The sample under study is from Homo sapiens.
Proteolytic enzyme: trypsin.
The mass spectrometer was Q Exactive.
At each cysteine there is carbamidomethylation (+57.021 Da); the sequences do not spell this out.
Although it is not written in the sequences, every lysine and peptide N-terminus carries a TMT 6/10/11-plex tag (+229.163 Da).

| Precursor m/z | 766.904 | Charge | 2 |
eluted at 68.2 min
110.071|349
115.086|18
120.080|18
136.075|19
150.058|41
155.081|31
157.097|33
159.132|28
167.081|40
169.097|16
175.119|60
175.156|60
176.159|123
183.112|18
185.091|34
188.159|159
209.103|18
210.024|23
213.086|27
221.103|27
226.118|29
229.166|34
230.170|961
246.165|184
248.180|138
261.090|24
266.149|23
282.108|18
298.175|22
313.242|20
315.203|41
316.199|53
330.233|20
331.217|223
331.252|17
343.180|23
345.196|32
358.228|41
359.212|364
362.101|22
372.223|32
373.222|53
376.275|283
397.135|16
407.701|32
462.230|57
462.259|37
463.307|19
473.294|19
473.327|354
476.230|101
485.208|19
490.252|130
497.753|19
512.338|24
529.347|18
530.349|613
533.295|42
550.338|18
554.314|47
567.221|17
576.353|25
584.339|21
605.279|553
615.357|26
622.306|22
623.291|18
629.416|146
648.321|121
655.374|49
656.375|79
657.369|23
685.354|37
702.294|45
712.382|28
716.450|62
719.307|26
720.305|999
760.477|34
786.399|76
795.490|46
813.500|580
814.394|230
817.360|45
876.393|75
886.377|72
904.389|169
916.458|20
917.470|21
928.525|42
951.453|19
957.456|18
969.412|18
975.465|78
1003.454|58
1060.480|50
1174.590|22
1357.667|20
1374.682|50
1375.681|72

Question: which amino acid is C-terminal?
Lysine, K.

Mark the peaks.
y1: 376.28
y2: 473.33
y3: 530.35
y4: 629.42
y5: 716.45
y6: 813.50
y7: 928.53
y9: 1174.59
b1: 359.21
b2: 490.25
b3: 605.28
b4: 720.31
b5: 817.36
b6: 904.39
b7: 1003.45
b8: 1060.48
y3-18: 512.34
y6-18: 795.49
b4-18: 702.29
b6-18: 886.38
a1: 331.22
a2: 462.26
a6: 876.39
a7: 975.47
internal GP: 155.08
internal VG: 157.10
internal PS-18: 167.08
internal PS: 185.09
internal DP: 213.09
internal MDD: 362.10
intact tag: 230.17

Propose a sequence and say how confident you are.
EMDDPSVGPK
Est. probability: 99%

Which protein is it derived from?
Splicing factor 3B subunit 2 (SF3B2, Q13435), residues 259 to 268.

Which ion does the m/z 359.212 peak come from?
m/z 359.212 is identified as b1, representing the first residue (E), charge 1+.

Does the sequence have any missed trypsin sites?
No.

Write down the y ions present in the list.
y1, y2, y3, y4, y5, y6, y7 and y9.